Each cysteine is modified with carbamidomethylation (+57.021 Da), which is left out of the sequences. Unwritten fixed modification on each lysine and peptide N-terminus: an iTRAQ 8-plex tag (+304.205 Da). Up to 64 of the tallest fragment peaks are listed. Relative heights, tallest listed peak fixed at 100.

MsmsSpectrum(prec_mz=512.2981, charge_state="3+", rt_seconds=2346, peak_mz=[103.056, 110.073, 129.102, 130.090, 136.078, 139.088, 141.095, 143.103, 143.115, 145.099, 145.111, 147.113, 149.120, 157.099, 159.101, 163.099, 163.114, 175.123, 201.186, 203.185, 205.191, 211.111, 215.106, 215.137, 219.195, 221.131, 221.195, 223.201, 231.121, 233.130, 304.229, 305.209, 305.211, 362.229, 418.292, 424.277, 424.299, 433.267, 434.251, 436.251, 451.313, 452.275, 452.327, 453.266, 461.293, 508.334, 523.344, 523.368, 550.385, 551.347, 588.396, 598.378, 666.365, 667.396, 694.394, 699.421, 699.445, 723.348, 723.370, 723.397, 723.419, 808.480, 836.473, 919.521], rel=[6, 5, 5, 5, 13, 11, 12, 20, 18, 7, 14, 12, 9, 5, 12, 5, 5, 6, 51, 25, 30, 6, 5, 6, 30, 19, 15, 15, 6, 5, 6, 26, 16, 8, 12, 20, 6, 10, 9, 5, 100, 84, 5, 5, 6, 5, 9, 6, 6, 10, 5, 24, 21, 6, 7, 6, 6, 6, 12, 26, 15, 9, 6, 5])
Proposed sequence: FVDGLTFK (strong)
PTMs: only the fixed ones
Calculated monoisotopic mass: 1533.9016 Da
Error: -19.0 ppm
From protein: RNA helicase (MOV10, A0ABI8A7V9)
Species: Felis catus
Observed mass: 1533.872 Da
Peaks accounted for: 305.209 cleaved tag; 424.277 a(1)+; 451.313 y(1)+; 452.275 b(1)+; 523.344 a(2)+; 551.347 b(2)+; 598.378 y(2)+; 666.365 b(3)+; 699.445 y(3)+; 723.397 b(4)+; 808.480 a(5)+; 836.473 b(5)+; 919.521 b(6)-H2O+

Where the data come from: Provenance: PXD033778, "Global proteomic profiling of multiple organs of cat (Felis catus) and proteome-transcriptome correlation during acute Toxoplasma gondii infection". Sample organism: Felis catus. Sample conditions: time: 7 days post-infection. The protease here was trypsin. For these measurements the instrument was TripleTOF 5600.